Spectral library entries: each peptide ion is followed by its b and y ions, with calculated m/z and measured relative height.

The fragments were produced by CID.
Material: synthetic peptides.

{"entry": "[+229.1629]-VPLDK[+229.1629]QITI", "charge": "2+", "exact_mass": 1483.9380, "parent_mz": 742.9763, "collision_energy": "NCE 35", "masses": [329.239,506.334,539.375,570.363,578.861,626.905,654.402,677.429,831.550,946.577,1011.660,1059.661,1139.719,1156.714], "heights": [45.0,4.0,2.0,16.0,10.0,51.0,46.0,35.0,45.0,3.0,1.0,1.0,3.0,100.0], "ion": ["b(1)","b(5)++","b(3)","b(6)++","y(8)++","b(7)++","b(4)","b(8)++","y(5)","y(6)","b(5)","y(7)","b(6)","y(8)"]}

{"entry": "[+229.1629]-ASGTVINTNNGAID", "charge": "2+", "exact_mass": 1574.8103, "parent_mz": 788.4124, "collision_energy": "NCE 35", "masses": [247.129,301.207,318.166,445.261,489.230,546.308,603.273,645.377,704.321,758.461,818.364,872.504,931.448,973.552,1030.516,1087.594,1201.637,1258.659,1275.618,1329.696], "heights": [2.4,9.5,2.4,2.4,4.8,7.1,9.5,45.2,19.1,100.0,40.5,23.8,21.4,14.3,4.8,11.9,7.1,2.4,2.4,23.8], "ion": ["y(2)","b(1)","y(3)","b(3)","y(5)","b(4)","y(6)","b(5)","y(7)","b(6)","y(8)","b(7)","y(9)","b(8)","y(10)","b(9)","b(10)","b(11)","y(13)","b(12)"]}

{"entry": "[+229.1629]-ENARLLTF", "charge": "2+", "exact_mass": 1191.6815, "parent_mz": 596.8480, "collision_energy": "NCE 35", "masses": [267.134,325.205,350.701,359.213,360.724,380.218,407.243,417.745,463.785,473.256,514.309,544.293,649.403,700.394,720.440,813.478,834.483,926.562,1027.610], "heights": [31.6,5.1,93.7,32.9,1.3,2.5,35.4,3.8,74.7,60.7,100.0,32.9,7.6,11.4,22.8,8.9,50.6,12.7,6.3], "ion": ["y(2)","y(5)++","b(4)++","b(1)","y(6)++","y(3)","b(5)++","y(7)++","b(6)++","b(2)","b(7)++","b(3)","y(5)","b(4)","y(6)","b(5)","y(7)","b(6)","b(7)"]}

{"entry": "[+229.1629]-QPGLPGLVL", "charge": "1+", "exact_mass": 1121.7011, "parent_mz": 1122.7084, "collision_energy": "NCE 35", "masses": [358.229,455.282,498.329,512.303,611.413,625.387,722.440,765.487,779.461,892.545,991.614], "heights": [23.0,2.0,24.0,19.0,3.0,100.0,2.0,99.0,7.0,44.0,69.0], "ion": ["b(1)","b(2)","y(5)","b(3)","y(6)","b(4)","b(5)","y(8)","b(6)","b(7)","b(8)"]}

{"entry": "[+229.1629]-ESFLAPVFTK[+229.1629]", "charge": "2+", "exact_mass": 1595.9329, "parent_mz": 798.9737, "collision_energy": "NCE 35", "masses": [359.213,376.276,446.245,477.323,593.313,624.392,706.397,723.460,777.434,820.513,874.487,891.550,973.556,1004.634,1120.624,1151.703,1221.672,1238.735], "heights": [10.0,9.0,11.0,13.0,33.0,24.0,62.0,4.0,79.0,100.0,3.0,43.0,11.0,18.0,6.0,8.0,4.0,14.0], "ion": ["b(1)","y(1)","b(2)","y(2)","b(3)","y(3)","b(4)","y(4)","b(5)","y(5)","b(6)","y(6)","b(7)","y(7)","b(8)","y(8)","b(9)","y(9)"]}

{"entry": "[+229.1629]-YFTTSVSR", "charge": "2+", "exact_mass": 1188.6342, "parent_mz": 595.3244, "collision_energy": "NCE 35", "masses": [175.119,262.151,361.219,393.234,448.251,540.302,549.299,641.350,650.347,742.397,797.415,829.429,928.498,1015.530], "heights": [13.0,6.0,6.0,54.0,12.0,33.0,17.0,23.0,33.0,22.0,100.0,55.0,47.0,60.0], "ion": ["y(1)","y(2)","y(3)","b(1)","y(4)","b(2)","y(5)","b(3)","y(6)","b(4)","y(7)","b(5)","b(6)","b(7)"]}

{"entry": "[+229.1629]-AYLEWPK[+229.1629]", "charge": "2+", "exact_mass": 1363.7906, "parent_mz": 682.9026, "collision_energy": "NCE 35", "masses": [301.207,376.276,464.271,473.328,577.355,659.408,706.397,788.450,892.477,901.534,989.529,1064.598], "heights": [17.0,27.0,31.0,100.0,31.0,51.0,82.0,21.0,44.0,26.0,5.0,15.0], "ion": ["b(1)","y(1)","b(2)","y(2)","b(3)","y(3)","b(4)","y(4)","b(5)","y(5)","b(6)","y(6)"]}